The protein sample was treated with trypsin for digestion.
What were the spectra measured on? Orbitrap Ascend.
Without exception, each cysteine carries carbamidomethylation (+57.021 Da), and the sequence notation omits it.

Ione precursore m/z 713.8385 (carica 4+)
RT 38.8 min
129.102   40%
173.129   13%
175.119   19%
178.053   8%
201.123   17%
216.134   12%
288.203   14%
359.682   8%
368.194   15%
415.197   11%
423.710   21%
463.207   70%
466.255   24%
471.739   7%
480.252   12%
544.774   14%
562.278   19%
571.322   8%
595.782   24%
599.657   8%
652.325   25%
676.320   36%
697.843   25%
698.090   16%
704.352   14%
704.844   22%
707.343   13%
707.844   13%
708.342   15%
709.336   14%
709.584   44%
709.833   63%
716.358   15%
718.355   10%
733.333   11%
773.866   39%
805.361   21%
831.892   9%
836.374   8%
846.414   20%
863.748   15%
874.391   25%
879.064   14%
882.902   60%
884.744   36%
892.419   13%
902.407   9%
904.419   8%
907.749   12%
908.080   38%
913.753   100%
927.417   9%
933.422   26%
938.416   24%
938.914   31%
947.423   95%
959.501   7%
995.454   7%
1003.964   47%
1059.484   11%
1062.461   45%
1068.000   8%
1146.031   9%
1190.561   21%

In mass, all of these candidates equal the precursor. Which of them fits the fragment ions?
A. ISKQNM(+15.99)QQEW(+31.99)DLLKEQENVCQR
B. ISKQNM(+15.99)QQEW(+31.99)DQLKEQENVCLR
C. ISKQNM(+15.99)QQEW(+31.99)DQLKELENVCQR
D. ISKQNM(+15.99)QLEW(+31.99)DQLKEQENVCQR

D
b and y ions matched in the spectrum: 22 for A, 12 for B, 16 for C and 29 for D.

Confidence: 90%
Assignments: a2+ 173.129, y1+ 175.119, b2+ 201.123, int SK 216.134, b6++ 359.682, b7-NH3++ 415.197, b7++ 423.710, y3+ 463.207, b8-NH3++ 471.739, b8++ 480.252, b9++ 544.774, y4+ 562.278, b5+ 571.322, y9++ 595.782, y10++ 652.325, y5+ 676.320, y11-H2O++ 707.343, y11-NH3++ 707.844, y11-NH3++ isotope 708.342, precursor-H2O++++ 709.336, precursor-NH3++++ 709.584, precursor-NH3++++ isotope 709.833, y11++ 716.358, b6+ 718.355, y12++ 773.866, y6+ 805.361, b13++ 831.892, b7+ 846.414, y13-NH3++ 874.391, y13++ 882.902, y20+++ 884.744, y21+++ 913.753, y7+ 933.422, y14-H2O++ 938.416, y14-NH3++ 938.914, y14++ 947.423, b8+ 959.501, y15-NH3++ 995.454, y15++ 1003.964, y16-NH3++ 1059.484, y8+ 1062.461, y16++ 1068.000, b18++ 1146.031, y9+ 1190.561